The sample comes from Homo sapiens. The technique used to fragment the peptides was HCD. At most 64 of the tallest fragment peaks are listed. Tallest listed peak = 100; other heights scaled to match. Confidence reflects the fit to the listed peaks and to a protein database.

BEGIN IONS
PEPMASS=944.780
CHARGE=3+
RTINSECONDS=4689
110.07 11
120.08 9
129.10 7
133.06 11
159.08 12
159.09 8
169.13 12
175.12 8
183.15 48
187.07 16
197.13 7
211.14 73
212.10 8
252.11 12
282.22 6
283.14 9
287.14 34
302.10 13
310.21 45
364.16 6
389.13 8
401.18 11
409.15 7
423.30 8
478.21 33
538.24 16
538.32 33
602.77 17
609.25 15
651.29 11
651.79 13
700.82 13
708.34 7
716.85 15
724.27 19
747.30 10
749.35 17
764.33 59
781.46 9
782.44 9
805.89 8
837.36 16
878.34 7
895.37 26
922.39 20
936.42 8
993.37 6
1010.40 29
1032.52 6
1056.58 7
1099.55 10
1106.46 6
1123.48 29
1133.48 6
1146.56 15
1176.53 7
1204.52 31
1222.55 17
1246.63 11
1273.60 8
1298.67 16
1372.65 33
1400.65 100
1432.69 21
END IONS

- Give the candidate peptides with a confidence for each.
  DADSTEFRPNAPVPLVIDMPEHNPGN (confident, 99%)

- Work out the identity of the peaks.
  1400.65 [b13]; 211.14 [int(PL)]; 764.33 [y7]; 183.15 [int(PL-CO)]; 310.21 [int(VPL)]; 287.14 [y3]; 1372.65 [a13]; 478.21 [int(PEHN)]; 538.32 [int(PLVID)]; 1204.52 [b11]; 1123.48 [y10]; 1010.40 [y9]; 895.37 [y8]; 1432.69 [y13]; 922.39 [b8]; 1222.55 [y11]; 749.35 [b14(2+)]; 602.77 [b11(2+)]; 538.24 [y5]; 187.07 [b2]; 716.85 [y13(2+)]; 302.10 [b3]; 700.82 [b13(2+)]; 651.79 [b12(2+)+i]; 252.11 [int(HN)]; 169.13 [int(PV-CO)]; 159.08 [a2]; 651.29 [b12(2+)]; 133.06 [y1]; 401.18 [y4]; 110.07 [imm. H]; 747.30 [y7-NH3]; 283.14 [int(PNA)]; 120.08 [imm. F]; 1273.60 [b23(2+)]; 212.10 [int(PN)]; 423.30 [int(PLVI)]; 805.89 [b15(2+)]; 389.13 [b4]; 708.34 [y13-NH3(2+)]; 197.13 [int(PV)]; 878.34 [y8-NH3]; 1176.53 [a11]; 1133.48 [b10]; 993.37 [y9-NH3]; 364.16 [int(PEH)]; 1106.46 [y10-NH3]